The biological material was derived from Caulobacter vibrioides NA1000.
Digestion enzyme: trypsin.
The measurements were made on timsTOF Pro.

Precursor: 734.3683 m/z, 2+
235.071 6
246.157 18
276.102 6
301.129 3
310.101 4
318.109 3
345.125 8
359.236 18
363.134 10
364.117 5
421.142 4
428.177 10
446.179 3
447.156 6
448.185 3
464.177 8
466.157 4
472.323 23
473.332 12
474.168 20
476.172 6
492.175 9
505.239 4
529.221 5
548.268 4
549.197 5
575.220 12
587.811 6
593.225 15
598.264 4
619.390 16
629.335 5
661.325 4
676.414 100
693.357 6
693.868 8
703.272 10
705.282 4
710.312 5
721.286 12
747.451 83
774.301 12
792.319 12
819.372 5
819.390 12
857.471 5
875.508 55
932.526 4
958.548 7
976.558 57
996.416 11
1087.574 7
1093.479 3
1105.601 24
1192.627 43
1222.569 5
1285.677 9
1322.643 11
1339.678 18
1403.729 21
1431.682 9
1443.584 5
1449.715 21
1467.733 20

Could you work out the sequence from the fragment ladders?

The precursor ion (m/z 734.3683, charge 2+) has a neutral mass of 1466.722 Da.

Reading from the C-terminal end, the y series starts at water plus a proton (19.018):
y2 246.157: +227.139 = tentatively A + R, or L/I + N, or Q + V, order unknown
y3 359.236: +113.079 = L/I
y4 472.323: +113.087 = L/I
y5 619.390: +147.067 = F
y6 676.414: +57.024 = G
y7 747.451: +71.037 = A
y8 875.508: +128.057 = Q
y9 976.558: +101.050 = T
y10 1105.601: +129.043 = E
y11 1192.627: +87.026 = S
y12 1339.678: +147.051 = M(+15.99)
How far from the last y ion to MH+? 128.05 = tentatively Q, or A + G, order unknown

The b series goes from the N-terminus, and its starting value is a proton (1.007):
b? 276.102: +275.095 = tentatively M(+15.99) + Q, order unknown
b? 363.134: +87.032 = S
b? 492.175: +129.041 = E
b? 593.225: +101.050 = T
b? 721.286: +128.061 = Q
b? 792.319: +71.033 = A
b? 996.416: +204.097 = tentatively F + G, order unknown
b? 1222.569: +226.153 = a mass that would fit L/I + L/I
Step from the last b ion to MH+ less water: 227.15 = tentatively A + R, or K + V, order unknown

Partial sequence: [gap 128.05]M[Oxidation]SETQAGFLL[gap 227.139]. L = Leu or Ile.

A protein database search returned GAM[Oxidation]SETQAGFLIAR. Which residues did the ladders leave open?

GA accounts for the 128.05 gap (calc. 128.059).
AR accounts for the 227.139 gap (calc. 227.138).
The peptide's calculated mass is 1466.719 Da.

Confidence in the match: 0.99
Fragment ions: 246.157 is y2; 359.236 is y3; 472.323 is y4; 619.390 is y5; 676.414 is y6; 747.451 is y7; 875.508 is y8; 976.558 is y9; 1105.601 is y10; 1192.627 is y11; 1339.678 is y12; 276.102 is b3; 363.134 is b4; 492.175 is b5; 593.225 is b6; 721.286 is b7; 792.319 is b8; 996.416 is b10; 1222.569 is b12; 958.548 is y9-H2O; 1087.574 is y10-H2O; 587.811 is y11-H2O++; 1322.643 is y12-NH3; 661.325 is y12-H2O++; 345.125 is b4-H2O; 428.177 is b5-CH4SO; 474.168 is b5-H2O; 575.220 is b6-H2O; 703.272 is b7-H2O; 774.301 is b8-H2O; 1467.733 is precursor; 364.117 is int(M[Oxidation]SE)